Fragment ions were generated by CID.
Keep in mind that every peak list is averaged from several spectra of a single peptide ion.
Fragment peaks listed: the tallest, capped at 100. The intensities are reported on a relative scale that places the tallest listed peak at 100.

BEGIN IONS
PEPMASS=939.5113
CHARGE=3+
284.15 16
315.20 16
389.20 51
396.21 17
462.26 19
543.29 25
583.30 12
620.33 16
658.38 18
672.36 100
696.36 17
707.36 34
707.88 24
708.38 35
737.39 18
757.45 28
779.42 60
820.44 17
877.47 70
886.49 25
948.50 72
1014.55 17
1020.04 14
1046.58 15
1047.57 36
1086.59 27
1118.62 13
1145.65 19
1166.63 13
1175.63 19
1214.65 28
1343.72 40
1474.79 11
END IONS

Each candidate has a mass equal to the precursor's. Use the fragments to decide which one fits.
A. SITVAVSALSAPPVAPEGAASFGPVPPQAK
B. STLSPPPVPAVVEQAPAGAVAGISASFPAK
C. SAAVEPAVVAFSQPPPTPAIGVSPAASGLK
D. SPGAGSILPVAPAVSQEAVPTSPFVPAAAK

Best fit: B

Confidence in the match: 99%
Annotated peaks:
- y3, 315.20
- y4, 462.26
- y6, 620.33
- y7, 707.36
- y8, 820.44
- y9, 877.47
- y10, 948.50
- y11, 1047.57
- y12, 1118.62
- y13, 1175.63
- y15, 1343.72
- y15++, 672.36
- y16++, 707.88
- y26++, 1214.65
- b4, 389.20
- b6, 583.30
- b8, 779.42
- b11, 1046.58
- b12, 1145.65
- b3-H2O, 284.15
- int(PAGAV), 396.21
- y16++ iso1, 708.38